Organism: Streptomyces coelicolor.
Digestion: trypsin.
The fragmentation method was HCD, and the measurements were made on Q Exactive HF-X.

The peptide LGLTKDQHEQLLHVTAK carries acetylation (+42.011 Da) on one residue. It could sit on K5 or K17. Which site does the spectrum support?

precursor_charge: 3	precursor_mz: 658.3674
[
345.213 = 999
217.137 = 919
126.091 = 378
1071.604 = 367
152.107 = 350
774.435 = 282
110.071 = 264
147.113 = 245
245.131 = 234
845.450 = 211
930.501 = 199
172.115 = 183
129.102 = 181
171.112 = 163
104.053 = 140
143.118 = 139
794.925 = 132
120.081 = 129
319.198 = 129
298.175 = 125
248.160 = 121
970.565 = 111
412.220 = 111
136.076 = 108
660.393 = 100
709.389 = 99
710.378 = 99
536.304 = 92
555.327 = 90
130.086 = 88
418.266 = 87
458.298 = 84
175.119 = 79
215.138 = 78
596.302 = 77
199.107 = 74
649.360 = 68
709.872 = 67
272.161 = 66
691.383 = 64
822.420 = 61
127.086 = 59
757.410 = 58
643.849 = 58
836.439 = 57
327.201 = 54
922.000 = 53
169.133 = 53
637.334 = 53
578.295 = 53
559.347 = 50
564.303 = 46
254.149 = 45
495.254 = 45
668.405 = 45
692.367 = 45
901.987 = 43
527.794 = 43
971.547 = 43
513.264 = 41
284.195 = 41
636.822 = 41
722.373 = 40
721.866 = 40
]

Judged by y1 at 147.113, y3 at 319.198 and y5 at 555.327, the fit is to K5 and not to K17. Site assignment: K5 (LGLTK[+42.0106]DQHEQLLHVTAK).

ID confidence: very strong, 98%
Explained peaks: 110.071 is immonium H, 126.091 is immonium K(ac)-17, 129.102 is y1-18, 130.086 is y1-17, 143.118 is a2, 147.113 is y1, 171.112 is b2, 254.149 is internal GLT-18, 272.161 is internal GLT, 284.195 is b3, 319.198 is y3, 418.266 is y4, 555.327 is y5, 643.849 is y11-17^2+, 668.405 is y6, 794.925 is y13^2+, 836.439 is y14-18^2+, 845.450 is y14^2+, 901.987 is y15^2+, 930.501 is y16^2+